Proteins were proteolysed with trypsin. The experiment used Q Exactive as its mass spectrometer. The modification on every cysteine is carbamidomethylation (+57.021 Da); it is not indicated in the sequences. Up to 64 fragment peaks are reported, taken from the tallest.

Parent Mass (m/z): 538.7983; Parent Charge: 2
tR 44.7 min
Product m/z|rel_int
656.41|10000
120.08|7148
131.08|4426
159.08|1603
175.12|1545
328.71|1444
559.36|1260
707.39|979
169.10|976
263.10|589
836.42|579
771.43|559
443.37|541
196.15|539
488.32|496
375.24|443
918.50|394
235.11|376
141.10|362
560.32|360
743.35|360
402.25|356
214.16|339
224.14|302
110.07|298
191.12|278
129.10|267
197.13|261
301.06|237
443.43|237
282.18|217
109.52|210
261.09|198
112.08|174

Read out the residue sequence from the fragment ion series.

The precursor is at m/z 538.7983, its charge is 2+, and its neutral mass is 1075.582 Da.

y series, read from the C-terminus, starting from water plus a proton (19.018):
y1 175.12: +156.10 = R
y3 375.24: +200.12 = a gap, perhaps L/I + S, or T + V
y4 488.32: +113.08 = L/I
y5 559.36: +71.04 = A
y6 656.41: +97.05 = P
y7 771.43: +115.02 = D
y8 918.50: +147.07 = F
Final y -> MH+: 158.09 = residues not identified by this step

From these steps alone: {158.09}FDPAL{200.12}R. Any L could be I.

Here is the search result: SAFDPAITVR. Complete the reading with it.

158.09 = SA (calculated 158.069)
200.12 = TV (calculated 200.116)
Peptide mass: 1075.566 Da (calculated).

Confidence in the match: 90%
Explained peaks: imm. F at 120.08 | a2 at 131.08 | internal PA-28 at 141.10 | b2 at 159.08 | internal PA at 169.10 | y1 at 175.12 | internal FD-28 at 235.11 | internal FD at 263.10 | internal PAI at 282.18 | y6(2+) at 328.71 | y3 at 375.24 | y4 at 488.32 | y5 at 559.36 | y6 at 656.41 | y7 at 771.43 | y8 at 918.50